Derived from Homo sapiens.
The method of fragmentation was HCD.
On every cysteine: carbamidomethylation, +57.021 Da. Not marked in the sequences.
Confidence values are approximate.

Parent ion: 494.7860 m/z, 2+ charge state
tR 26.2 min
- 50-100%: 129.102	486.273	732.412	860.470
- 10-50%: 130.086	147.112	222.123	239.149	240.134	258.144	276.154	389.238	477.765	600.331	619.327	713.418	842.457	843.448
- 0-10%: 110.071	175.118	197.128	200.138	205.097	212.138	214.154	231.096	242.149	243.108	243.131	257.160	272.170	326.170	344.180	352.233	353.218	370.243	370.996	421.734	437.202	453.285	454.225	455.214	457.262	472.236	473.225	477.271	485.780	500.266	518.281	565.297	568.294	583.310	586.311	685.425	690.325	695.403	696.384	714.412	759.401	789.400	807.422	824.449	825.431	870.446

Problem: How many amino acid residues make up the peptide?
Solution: Peptide length = 8 residues.

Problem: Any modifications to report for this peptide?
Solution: No modification to report.

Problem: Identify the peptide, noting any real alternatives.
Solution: KQLTELEK [99%]

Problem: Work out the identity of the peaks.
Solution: 129.102 y1-18, 130.086 y1-17, 147.112 y1, 214.154 int. QL-28, 231.096 int. TE, 239.149 b2-18, 240.134 b2-17, 242.149 int. QL, 243.131 int. EL, 257.160 b2, 258.144 y2-18, 276.154 y2, 326.170 int. LTE-18, 344.180 int. LTE, 352.233 b3-18, 353.218 b3-17, 370.243 b3, 389.238 y3, 421.734 b7^2, 453.285 b4-18, 457.262 int. LTEL, 472.236 int. QLTE, 473.225 int. TELE, 485.780 precursor-18^2, 486.273 precursor-17^2, 500.266 y4-18, 518.281 y4, 583.310 b5-17, 600.331 b5, 619.327 y5, 685.425 a6, 695.403 b6-18, 696.384 b6-17, 713.418 b6, 732.412 y6, 824.449 b7-18, 825.431 b7-17, 842.457 b7, 843.448 y7-17, 860.470 y7

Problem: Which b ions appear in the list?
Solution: b2, b3, b5, b6 and b7.

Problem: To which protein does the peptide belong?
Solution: Homeobox protein Hox-D1 (HOXD1, Q9GZZ0), residues 239 to 246; the same sequence is also encoded elsewhere (other genes: 1).